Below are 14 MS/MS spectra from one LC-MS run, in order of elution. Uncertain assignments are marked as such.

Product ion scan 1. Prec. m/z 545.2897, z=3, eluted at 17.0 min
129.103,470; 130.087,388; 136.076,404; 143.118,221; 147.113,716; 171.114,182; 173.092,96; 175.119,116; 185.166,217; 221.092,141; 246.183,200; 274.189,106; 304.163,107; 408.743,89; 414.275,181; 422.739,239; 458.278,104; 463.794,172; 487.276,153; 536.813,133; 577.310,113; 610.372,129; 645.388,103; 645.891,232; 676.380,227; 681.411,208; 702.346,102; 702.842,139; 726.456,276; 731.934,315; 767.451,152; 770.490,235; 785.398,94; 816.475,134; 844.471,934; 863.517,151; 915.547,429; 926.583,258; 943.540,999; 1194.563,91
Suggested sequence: VIQVGAATETEMKEK (50%); alternatively something else (50%)
Annotated peaks:
m/z 129.103: y1-H2O
m/z 130.087: y1-NH3
m/z 147.113: y1
m/z 185.166: a2
m/z 702.346: y13-H2O++
m/z 702.842: y13-NH3++
m/z 1194.563: y11

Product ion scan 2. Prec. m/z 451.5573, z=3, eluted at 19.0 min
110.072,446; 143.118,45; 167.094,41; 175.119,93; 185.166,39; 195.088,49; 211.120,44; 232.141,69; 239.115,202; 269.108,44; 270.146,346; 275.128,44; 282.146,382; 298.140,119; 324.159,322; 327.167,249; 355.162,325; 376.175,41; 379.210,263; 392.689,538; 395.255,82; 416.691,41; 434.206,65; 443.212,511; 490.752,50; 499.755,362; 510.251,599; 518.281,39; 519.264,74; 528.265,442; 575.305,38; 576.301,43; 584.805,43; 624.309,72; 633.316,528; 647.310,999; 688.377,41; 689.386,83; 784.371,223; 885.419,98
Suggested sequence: SN[Ammonia-loss]LGLTHHMFGR (75%); alternatively something else (25%)
Annotated peaks:
m/z 110.072: imm(H)
m/z 175.119: y1
m/z 211.120: int(TH-CO)
m/z 232.141: y2
m/z 239.115: int(TH)
m/z 269.108: int(HM)
m/z 270.146: a3
m/z 275.128: int(HH)
m/z 298.140: b3
m/z 324.159: y5++
m/z 327.167: a4
m/z 355.162: b4
m/z 376.175: int(THH)
m/z 379.210: y3
m/z 392.689: y6++
m/z 434.206: y7-H2O++
m/z 443.212: y7++
m/z 490.752: y8-H2O++
m/z 499.755: y8++
m/z 510.251: y4
m/z 519.264: y9-H2O++
m/z 528.265: y9++
m/z 584.805: y10++
m/z 624.309: y11-H2O++
m/z 633.316: y11++
m/z 647.310: y5
m/z 784.371: y6
m/z 885.419: y7

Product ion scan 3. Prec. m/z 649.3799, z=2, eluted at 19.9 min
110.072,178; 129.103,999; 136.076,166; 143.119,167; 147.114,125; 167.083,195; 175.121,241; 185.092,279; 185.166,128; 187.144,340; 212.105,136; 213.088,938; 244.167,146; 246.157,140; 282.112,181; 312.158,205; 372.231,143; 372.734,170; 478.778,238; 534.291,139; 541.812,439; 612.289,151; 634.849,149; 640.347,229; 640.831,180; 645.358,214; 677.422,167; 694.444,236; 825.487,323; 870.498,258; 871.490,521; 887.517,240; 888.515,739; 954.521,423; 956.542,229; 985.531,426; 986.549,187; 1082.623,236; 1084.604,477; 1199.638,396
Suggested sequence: TLKEMGVHILR picked at isotope +1 (99%)
Residues whose order the peaks leave open: T1-L2, G6-L10
Annotated peaks:
m/z 110.072: imm(H)
m/z 175.121: y1
m/z 187.144: a2
m/z 541.812: y9++
m/z 677.422: y6-NH3
m/z 694.444: y6
m/z 825.487: y7
m/z 954.521: y8
m/z 1082.623: y9

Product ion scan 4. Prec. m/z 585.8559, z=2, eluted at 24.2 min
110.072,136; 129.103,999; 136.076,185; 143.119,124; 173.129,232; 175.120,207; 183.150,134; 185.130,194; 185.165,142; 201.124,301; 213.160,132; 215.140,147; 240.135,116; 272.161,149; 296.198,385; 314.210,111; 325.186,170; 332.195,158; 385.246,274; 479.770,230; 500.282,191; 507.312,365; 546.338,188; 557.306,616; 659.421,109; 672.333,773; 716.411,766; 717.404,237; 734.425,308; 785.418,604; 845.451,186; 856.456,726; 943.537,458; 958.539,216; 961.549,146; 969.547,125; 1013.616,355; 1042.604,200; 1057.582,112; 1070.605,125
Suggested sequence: no peptide assigned

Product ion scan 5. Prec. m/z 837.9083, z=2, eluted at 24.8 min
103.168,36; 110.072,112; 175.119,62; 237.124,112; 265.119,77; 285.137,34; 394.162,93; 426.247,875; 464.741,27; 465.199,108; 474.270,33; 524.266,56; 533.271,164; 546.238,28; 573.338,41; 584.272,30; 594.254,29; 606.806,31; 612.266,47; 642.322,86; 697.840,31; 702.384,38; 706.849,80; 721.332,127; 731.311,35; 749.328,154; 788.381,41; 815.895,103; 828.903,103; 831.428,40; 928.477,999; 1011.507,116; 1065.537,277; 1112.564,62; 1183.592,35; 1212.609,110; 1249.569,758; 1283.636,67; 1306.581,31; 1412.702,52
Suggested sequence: SMQQATPSRFDGPPR (80%); alternatively something else (20%)
Annotated peaks:
m/z 175.119: y1
m/z 426.247: y4
m/z 546.238: b5
m/z 828.903: parent-H2O++
m/z 1011.507: y9-NH3
m/z 1112.564: y10-NH3
m/z 1183.592: y11-NH3
m/z 1249.569: b11
m/z 1306.581: b12

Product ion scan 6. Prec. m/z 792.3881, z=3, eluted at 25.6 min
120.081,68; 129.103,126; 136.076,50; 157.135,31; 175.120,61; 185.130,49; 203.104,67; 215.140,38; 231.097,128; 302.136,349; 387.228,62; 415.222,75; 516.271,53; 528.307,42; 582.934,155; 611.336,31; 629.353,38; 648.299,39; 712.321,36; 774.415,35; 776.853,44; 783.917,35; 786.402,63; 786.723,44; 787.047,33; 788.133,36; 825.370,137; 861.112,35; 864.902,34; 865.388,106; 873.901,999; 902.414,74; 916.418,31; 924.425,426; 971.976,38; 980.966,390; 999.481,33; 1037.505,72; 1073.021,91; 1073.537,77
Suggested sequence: TEAILTPVEQ[Deamidated]MPGEEYRPGTR (70%); alternatively something else (30%)
Annotated peaks:
m/z 136.076: imm(Y)
m/z 175.120: y1
m/z 185.130: int(AI)
m/z 203.104: a2
m/z 215.140: int(LT)
m/z 231.097: b2
m/z 302.136: b3
m/z 415.222: b4
m/z 528.307: b5
m/z 611.336: b6-H2O
m/z 629.353: b6
m/z 786.723: parent-NH3+++
m/z 825.370: y14++
m/z 864.902: y15-H2O++
m/z 865.388: y15-NH3++
m/z 873.901: y15++
m/z 924.425: y16++
m/z 971.976: y17-H2O++
m/z 980.966: y17++
m/z 1037.505: y18++
m/z 1073.021: y19++

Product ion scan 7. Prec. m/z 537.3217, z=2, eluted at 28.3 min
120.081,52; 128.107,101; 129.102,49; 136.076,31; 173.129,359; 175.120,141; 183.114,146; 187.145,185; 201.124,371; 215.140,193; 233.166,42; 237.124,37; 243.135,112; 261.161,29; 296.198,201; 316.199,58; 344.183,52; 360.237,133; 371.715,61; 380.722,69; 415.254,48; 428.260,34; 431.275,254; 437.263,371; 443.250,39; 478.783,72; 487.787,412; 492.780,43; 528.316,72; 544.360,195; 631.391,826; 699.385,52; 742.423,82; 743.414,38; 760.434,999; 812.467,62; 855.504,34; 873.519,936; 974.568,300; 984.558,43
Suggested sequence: VTLESLAGKR (99%)
Precursor error: +4.5 ppm; Residues whose order the peaks leave open: G8-K9
Annotated peaks:
m/z 173.129: a2
m/z 175.120: y1
m/z 183.114: b2-H2O
m/z 187.145: int(TL-CO)
m/z 201.124: b2
m/z 215.140: int(TL)
m/z 243.135: int(LE)
m/z 296.198: b3-H2O
m/z 316.199: y6++
m/z 344.183: int(TLE)
m/z 360.237: y3
m/z 371.715: y7-H2O++
m/z 380.722: y7++
m/z 415.254: a4
m/z 428.260: y8-H2O++
m/z 431.275: y4
m/z 437.263: y8++
m/z 443.250: b4
m/z 478.783: y9-H2O++
m/z 487.787: y9++
m/z 528.316: parent-H2O++
m/z 544.360: y5
m/z 631.391: y6
m/z 742.423: y7-H2O
m/z 743.414: y7-NH3
m/z 760.434: y7
m/z 855.504: y8-H2O
m/z 873.519: y8
m/z 974.568: y9

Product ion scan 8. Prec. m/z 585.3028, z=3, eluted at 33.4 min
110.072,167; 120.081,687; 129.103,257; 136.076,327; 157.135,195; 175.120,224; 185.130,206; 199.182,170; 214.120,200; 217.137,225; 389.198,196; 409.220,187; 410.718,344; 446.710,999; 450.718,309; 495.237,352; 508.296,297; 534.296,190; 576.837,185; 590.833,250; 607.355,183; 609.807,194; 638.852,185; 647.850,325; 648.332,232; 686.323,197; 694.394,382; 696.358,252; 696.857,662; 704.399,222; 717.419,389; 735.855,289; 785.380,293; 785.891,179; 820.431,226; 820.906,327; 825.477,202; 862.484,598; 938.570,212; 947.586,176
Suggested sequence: LAVVLAGDDPASVVYAR and a potassium ion in place of a proton (+37.956 Da), position not fixed by the fragments (90%)
Annotated peaks:
m/z 136.076: imm(Y)
m/z 157.135: a2
m/z 175.120: y1
m/z 185.130: b2
m/z 409.220: y3
m/z 508.296: y4
m/z 607.355: y5
m/z 686.323: y13++
m/z 694.394: y6
m/z 735.855: y14++
m/z 785.380: y15++
m/z 820.906: y16++
m/z 862.484: y8

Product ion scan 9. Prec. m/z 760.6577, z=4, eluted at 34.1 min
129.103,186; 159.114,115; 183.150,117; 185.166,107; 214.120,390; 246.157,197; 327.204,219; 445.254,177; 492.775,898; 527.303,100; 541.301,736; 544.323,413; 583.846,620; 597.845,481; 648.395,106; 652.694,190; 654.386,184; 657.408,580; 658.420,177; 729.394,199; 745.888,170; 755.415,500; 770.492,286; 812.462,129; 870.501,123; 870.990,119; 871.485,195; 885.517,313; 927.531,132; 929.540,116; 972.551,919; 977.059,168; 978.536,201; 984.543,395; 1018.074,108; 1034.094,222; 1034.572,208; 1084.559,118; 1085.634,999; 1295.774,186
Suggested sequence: no confident match

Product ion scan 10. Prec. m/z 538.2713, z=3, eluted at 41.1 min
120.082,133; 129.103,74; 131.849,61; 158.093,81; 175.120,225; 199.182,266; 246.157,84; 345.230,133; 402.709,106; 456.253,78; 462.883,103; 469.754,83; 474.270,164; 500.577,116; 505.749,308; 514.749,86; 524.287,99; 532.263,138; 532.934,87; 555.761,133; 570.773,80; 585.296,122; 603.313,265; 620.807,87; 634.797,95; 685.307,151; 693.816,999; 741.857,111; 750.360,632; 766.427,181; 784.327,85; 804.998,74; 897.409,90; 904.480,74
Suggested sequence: ILFELAGIDEEVAR and a calcium ion in place of two protons (+37.947 Da), position not fixed by the fragments (90%)
Annotated peaks:
m/z 120.082: imm(F)
m/z 158.093: y1-NH3
m/z 175.120: y1
m/z 199.182: a2
m/z 246.157: y2
m/z 345.230: y3
m/z 462.883: y12+++
m/z 474.270: y4
m/z 500.577: y13+++
m/z 532.263: parent-H2O+++
m/z 555.761: y10++
m/z 585.296: y5-H2O
m/z 603.313: y5
m/z 685.307: y12-NH3++
m/z 693.816: y12++
m/z 750.360: y13++

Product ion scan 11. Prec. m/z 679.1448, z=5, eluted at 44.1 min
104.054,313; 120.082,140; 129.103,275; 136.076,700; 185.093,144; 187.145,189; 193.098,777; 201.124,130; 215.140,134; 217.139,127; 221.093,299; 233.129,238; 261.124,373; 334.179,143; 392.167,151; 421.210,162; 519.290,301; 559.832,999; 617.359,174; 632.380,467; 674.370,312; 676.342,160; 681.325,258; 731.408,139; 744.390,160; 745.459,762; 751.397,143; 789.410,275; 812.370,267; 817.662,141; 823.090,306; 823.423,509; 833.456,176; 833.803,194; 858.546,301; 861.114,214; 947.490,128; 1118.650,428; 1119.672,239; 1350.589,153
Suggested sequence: unknown

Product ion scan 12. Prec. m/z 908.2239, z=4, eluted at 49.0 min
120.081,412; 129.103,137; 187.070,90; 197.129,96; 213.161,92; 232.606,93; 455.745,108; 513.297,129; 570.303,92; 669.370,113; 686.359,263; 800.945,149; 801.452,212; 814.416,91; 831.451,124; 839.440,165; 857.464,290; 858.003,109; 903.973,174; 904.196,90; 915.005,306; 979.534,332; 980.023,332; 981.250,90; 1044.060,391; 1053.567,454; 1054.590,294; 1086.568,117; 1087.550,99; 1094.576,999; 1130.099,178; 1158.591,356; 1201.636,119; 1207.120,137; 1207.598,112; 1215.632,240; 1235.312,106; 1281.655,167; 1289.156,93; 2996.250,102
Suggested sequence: VLGYHVSTPVFNGATEEDILEFLEK[Formyl]AGLPRDGK (25%); alternatively something else (75%)
Annotated peaks:
m/z 120.081: imm(F)
m/z 129.103: y1-H2O
m/z 197.129: int(PV)
m/z 213.161: b2
m/z 570.303: b5
m/z 669.370: b6
m/z 686.359: b13++
m/z 800.945: y14++
m/z 801.452: y14++ isotope
m/z 839.440: b8-H2O
m/z 857.464: b8
m/z 903.973: parent-NH3++++
m/z 915.005: y16++
m/z 979.534: y17++
m/z 1044.060: y18++
m/z 1053.567: b10
m/z 1094.576: y19++
m/z 1130.099: y20++
m/z 1158.591: y21++
m/z 1207.120: y22-NH3++
m/z 1215.632: y22++
m/z 1289.156: y23++

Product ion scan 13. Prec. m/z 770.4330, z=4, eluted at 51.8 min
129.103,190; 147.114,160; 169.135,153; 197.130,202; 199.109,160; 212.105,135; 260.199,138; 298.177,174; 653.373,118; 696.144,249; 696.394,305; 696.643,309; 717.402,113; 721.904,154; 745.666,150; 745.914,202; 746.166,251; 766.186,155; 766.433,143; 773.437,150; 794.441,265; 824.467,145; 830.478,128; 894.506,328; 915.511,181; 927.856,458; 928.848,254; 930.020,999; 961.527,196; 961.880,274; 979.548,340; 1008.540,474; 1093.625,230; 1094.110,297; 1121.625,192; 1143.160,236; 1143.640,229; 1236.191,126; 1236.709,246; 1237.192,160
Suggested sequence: VPTPNVSVVD[Methyl]FVAQLSRPVTVEEVNGALK (15%); alternatively VPTPNVSVVDFVAQLSRPVTVEE[Methyl]VNGALK (10%); alternatively VPTPNVSVVDFVAQLSRPVTVE[Methyl]EVNGALK (10%); alternatively VPTPNVSVVDFVAQLSR[Methyl]PVTVEEVNGALK (10%); alternatively something else (55%)
Same sequence; the site is what is uncertain.
Annotated peaks (top candidate):
m/z 129.103: y1-H2O
m/z 147.114: y1
m/z 169.135: a2
m/z 197.130: b2
m/z 260.199: y2
m/z 298.177: b3
m/z 745.666: y28++++
m/z 745.914: y28++++ isotope
m/z 746.166: y28++++ 2nd isotope
m/z 766.186: parent-NH3++++
m/z 766.433: parent-NH3++++ isotope
m/z 794.441: b8
m/z 824.467: y23+++
m/z 927.856: y26+++
m/z 961.527: y27+++
m/z 1236.191: y23++

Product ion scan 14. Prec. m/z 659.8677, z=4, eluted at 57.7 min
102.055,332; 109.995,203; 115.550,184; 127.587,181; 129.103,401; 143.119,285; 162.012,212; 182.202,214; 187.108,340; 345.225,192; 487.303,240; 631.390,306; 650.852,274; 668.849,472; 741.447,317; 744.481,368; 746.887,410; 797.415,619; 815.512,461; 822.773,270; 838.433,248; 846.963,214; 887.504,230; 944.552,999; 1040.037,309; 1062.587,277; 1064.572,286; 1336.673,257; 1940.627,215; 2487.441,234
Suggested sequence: IRFLTLAEVTGVSGQEGD[Methyl]FEVKVK (20%); alternatively IRFLTLAEVTGVSGQE[Methyl]GDFEVKVK (5%); alternatively IRFLTLAEVTGVSGQEGDFE[Methyl]VKVK (5%); alternatively IRFLTLAEVTGVSGQEGDFEVK[Methyl]VK (5%); alternatively something else (65%)
Same sequence; the site is what is uncertain.
Annotated peaks (top candidate):
m/z 102.055: imm(E)
m/z 129.103: y1-H2O
m/z 187.108: int(VS)
m/z 631.390: b5
m/z 668.849: y12++
m/z 744.481: b6
m/z 746.887: y14++
m/z 797.415: y15++
m/z 815.512: b7
m/z 838.433: y16-NH3++
m/z 944.552: b8
m/z 1064.572: y9
m/z 1336.673: y12

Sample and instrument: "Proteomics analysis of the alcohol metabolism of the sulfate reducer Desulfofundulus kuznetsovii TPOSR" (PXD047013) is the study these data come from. Derived from Desulfofundulus sp. TPOSR. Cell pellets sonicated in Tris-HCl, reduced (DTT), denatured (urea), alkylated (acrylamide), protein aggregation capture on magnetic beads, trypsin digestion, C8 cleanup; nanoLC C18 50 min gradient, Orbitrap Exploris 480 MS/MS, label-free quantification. Sample conditions: strain: TPOSR (DSM 110707); genome: GCF_011393055.1; material: cells; treatment: lactate (20 mM) as electron donor; time: mid-exponential phase. The peptides come from proteins digested with trypsin. Spectra were acquired by HCD fragmentation; the instrument was Orbitrap Exploris 480.